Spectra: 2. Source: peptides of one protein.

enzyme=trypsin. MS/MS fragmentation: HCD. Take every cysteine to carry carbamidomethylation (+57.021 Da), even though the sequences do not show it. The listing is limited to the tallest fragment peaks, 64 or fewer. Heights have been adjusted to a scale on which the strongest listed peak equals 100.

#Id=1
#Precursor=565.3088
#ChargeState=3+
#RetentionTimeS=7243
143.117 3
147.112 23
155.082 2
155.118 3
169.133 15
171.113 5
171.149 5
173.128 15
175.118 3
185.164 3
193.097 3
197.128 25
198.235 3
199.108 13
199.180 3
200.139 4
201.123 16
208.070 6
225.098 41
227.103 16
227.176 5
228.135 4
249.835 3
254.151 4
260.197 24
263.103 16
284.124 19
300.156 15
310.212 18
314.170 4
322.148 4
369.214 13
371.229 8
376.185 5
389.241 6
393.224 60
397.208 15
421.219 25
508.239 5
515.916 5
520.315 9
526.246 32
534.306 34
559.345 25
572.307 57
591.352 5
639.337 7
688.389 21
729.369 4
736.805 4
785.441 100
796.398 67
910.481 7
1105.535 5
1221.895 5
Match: SHPVIFDIPEGIEIK, 99%
Fragment assignments: y1 +K = 147.11, y2 +I = 260.20, y3 +E = 389.24, y5 +GI = 559.35, y6 +E = 688.39, y7 +P = 785.44, y7++ = 393.22, b2 +SH = 225.10, b3 +P = 322.15, b4 +V = 421.22, b5 +I = 534.31, b7 +FD = 796.40, y3-H2O = 371.23, y10-NH3++ = 572.31, internal GI-CO = 143.12, internal PV-CO = 169.13, internal GI = 171.11, internal PV = 197.13, internal PE-CO = 199.11, internal PE = 227.10, internal FD = 263.10, internal PEG = 284.12, internal EGI = 300.16, internal PVI = 310.21, internal IFD = 376.19, internal IPEG = 397.21, internal PEGIEI = 639.34

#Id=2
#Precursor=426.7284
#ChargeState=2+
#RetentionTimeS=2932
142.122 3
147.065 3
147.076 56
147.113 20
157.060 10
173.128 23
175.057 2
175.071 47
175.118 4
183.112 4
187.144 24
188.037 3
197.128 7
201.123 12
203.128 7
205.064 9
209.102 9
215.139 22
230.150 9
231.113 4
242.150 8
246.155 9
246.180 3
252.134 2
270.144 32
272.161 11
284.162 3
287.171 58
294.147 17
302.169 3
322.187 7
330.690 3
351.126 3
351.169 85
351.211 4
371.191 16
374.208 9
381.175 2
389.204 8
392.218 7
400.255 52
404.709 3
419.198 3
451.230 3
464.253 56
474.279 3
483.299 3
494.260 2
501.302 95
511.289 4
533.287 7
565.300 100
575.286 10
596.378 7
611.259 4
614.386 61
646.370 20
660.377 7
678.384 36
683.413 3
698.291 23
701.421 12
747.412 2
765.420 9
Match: SSLTIGM[+15.9949]K, 99%
Fragment assignments: y1 +K = 147.11, y2 +M[+15.9949] = 294.15, y3 +G = 351.17, y4 +I = 464.25, y5 +T = 565.30, y6 +L = 678.38, y7 +S = 765.42, b2 +SS = 175.07, b4 +LT = 389.20, y2-CH4SO = 230.15, y3-CH4SO = 287.17, y4-CH4SO = 400.26, y5-CH4SO = 501.30, y6-CH4SO = 614.39, y6-H2O = 660.38, y6-H2O++ = 330.69, y7-CH4SO = 701.42, y7-H2O = 747.41, y7-H2O++ = 374.21, b2-H2O = 157.06, b3-H2O = 270.14, b4-H2O = 371.19, a2 = 147.08, internal SL-CO = 173.13, internal SL-H2O = 183.11, internal LT-CO = 187.14, internal LT-H2O = 197.13, internal SL = 201.12, internal GM[+15.9949] = 205.06, internal LT = 215.14, internal TIG = 272.16, internal SLT-H2O = 284.16, internal SLT = 302.17, internal TIGM[+15.9949] = 419.20

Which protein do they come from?
Large ribosomal subunit protein uL6 (rplF, Q6MJ27, Bdellovibrio bacteriovorus).

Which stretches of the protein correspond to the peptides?
SSLTIGMK (32-39), SHPVIFDIPEGIEIK (111-125).

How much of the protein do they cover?
They cover 23 of 180 residues (13%).